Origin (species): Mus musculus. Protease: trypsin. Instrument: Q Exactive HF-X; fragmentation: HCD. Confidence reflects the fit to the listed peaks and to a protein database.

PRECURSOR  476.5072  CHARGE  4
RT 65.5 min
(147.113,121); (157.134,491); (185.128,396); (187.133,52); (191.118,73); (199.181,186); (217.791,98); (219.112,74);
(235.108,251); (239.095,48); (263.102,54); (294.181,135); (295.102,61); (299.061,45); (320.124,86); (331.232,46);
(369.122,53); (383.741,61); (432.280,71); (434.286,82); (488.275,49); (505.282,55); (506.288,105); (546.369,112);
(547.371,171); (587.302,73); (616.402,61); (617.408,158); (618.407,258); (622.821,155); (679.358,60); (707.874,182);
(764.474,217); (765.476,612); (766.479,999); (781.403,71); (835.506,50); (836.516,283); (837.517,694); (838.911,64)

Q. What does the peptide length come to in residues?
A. 17 residues.

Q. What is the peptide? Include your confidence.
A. LIDFGIAHRIEAGSEFK
Certainty: 99%

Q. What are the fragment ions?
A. y1 at 147.113, a2 at 199.181, y2 at 294.181, y10++ at 587.302, y11++ at 622.821, y12++ at 679.358, y13++ at 707.874, y14++ at 781.403, y15++ at 838.911